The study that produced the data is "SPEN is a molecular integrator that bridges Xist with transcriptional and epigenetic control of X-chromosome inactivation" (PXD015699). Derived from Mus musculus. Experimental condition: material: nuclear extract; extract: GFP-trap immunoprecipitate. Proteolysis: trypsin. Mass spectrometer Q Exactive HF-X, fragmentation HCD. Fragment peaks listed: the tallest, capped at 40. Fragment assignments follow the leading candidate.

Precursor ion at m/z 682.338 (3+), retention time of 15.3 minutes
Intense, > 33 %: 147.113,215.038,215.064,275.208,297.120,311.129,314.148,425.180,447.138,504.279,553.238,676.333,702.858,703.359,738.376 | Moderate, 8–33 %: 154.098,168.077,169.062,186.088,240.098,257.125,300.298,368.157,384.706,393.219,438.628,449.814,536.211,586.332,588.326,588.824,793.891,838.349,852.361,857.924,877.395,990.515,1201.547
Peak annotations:
m/z 297.120: b_3-NH3
m/z 275.208: y_2
m/z 676.333: precursor-H2O+++
m/z 738.376: y_15++
m/z 425.180: b_4-NH3
m/z 703.359: y_14++ iso1
m/z 314.148: b_3
m/z 702.858: y_14++
m/z 147.113: y_1
m/z 553.238: b_5-NH3
m/z 504.279: y_5
m/z 877.395: b_18-NH3++
m/z 588.824: y_11++ iso1
m/z 990.515: y_9
m/z 168.077: b_2-H2O
m/z 588.326: y_11++
m/z 793.891: y_16-NH3++
m/z 169.062: b_2-NH3
m/z 186.088: b_2
m/z 257.125: internal-QQ
m/z 852.361: b_9-H2O
m/z 857.924: y_17-NH3++
Best hit: QGQQQAGGDGKTEQKGGDKK, 90%
Explained intensity: 66% | Bond coverage: 9 of 19 | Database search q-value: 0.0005 | Observed mass: 2043.992 Da | Order not shown by the fragments: Q1-G2, G7-D9, G10-K11, T12-K15, G16-D18